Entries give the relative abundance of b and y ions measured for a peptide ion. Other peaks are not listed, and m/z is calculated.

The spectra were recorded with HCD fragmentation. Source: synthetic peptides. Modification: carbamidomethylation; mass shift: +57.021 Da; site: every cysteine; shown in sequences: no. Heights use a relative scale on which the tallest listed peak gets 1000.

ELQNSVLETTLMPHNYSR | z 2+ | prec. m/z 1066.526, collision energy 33
175.119,30 y1
243.134,30 b2
262.151,40 y2
371.193,90 b3
425.214,40 y3
539.257,110 y4
572.267,90 b5
676.316,30 y5
773.369,1000 y6
784.420,30 b7
904.409,350 y7
1017.493,240 y8
1118.541,200 y9
1219.589,380 y10
1348.631,350 y11
1461.715,350 y12
1560.784,100 y13

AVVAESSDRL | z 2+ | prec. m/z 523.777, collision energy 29
171.113,890 b2
270.181,340 b3
288.203,60 y2
341.218,90 b4
353.672,20 y6^2+
389.190,20 y7^2+
403.230,30 y3
438.725,130 y8^2+
470.261,20 b5
490.262,110 y4
577.294,430 y5
706.337,590 y6
759.352,30 b8
777.374,1000 y7
876.442,660 y8

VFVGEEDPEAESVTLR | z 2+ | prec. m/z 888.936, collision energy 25
175.119,60 y1
247.144,870 b2
288.203,40 y2
346.213,210 b3
389.251,190 y3
403.234,80 b4
488.319,50 y4
501.267,70 y9^2+
532.277,130 b5
558.780,20 y10^2+
575.351,200 y5
623.302,10 y11^2+
661.319,120 b6
687.823,10 y12^2+
704.394,120 y6
716.334,100 y13^2+
765.868,670 y14^2+
775.431,110 y7
776.346,270 b7
839.402,110 y15^2+
904.473,40 y8
1001.526,1000 y9
1073.479,30 b10
1116.553,390 y10
1202.521,30 b11
1245.596,270 y11
1374.638,90 y12
1388.622,10 b13
1431.660,410 y13
1530.728,120 y14

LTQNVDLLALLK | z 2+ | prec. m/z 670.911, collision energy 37
147.113,640 y1
215.139,360 b2
260.197,810 y2
343.198,100 b3
373.281,630 y3
444.318,1000 y4
457.241,110 b4
556.309,110 b5
557.402,550 y5
670.486,480 y6
671.336,40 b6
784.420,30 b7
785.513,810 y7
884.582,310 y8
968.541,20 b9
998.624,430 y9
1126.683,90 y10
1227.731,40 y11

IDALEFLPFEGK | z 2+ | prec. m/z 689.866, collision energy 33
204.134,100 y2
229.118,500 b2
300.155,600 b3
333.177,100 y3
413.239,40 b4
480.245,50 y4
542.282,30 b5
577.298,1000 y5
689.350,50 b6
690.382,220 y6
837.451,280 y7
966.493,300 y8
1079.577,80 y9
1150.614,90 y10
1265.641,70 y11